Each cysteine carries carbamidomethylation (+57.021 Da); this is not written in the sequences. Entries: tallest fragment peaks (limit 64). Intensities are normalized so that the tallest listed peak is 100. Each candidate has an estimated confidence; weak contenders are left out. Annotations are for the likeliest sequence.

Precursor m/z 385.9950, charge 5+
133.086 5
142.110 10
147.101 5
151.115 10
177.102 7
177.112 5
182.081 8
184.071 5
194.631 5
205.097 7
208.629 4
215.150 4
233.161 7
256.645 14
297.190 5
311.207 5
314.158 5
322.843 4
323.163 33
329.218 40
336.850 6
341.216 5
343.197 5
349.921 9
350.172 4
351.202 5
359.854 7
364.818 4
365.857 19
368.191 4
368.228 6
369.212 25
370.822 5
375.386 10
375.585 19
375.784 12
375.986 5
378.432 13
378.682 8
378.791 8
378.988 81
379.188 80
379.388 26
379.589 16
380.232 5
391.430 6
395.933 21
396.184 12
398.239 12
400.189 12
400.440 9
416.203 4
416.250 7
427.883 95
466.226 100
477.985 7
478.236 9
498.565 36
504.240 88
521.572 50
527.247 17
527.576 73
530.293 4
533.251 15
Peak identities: 322.843 = y8^3, 365.857 = y9^3 +E, 427.883 = y10^3 +W, 504.240 = y12^3 +ND, 533.251 = y13^3 +S, 329.218 = b3 +KSI, 416.250 = b4 +S, 208.629 = b4^2, 530.293 = b5 +N, 323.163 = b6^2 +D, 416.203 = b7^2 +W, 466.226 = b12^3, 311.207 = b3-18, 398.239 = b4-18, 256.645 = b5-18^2, 314.158 = b6-18^2
Assignment: KSISNDWEDHLAVKHF
Posterior probability: 0.90
Chemical formula: C87H128N24O26
Theoretical neutral mass: 1924.9432 Da
Error: -2.4 ppm
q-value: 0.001
Protein match: Histidine kinase/HSP90-like ATPase domain-containing protein (CHLRE_09g386750v5, A8J1U1)
Position in protein: 287-302
Protein's organism: Chlamydomonas reinhardtii

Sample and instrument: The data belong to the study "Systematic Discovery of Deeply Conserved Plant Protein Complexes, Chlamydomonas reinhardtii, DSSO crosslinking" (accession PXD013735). Species of origin: Chlamydomonas reinhardtii. The sample: run type: fraction series; strain: UTEX 90; material: whole-cell native extract; treatment: DSSO crosslinking (0.5 mM, 1 hour); extract: size exclusion chromatography fraction of native extract; fraction: SEC fraction 19. Peptides were generated by digestion with chymotrypsin. Instrument = Orbitrap Fusion Lumos; fragmentation = CID.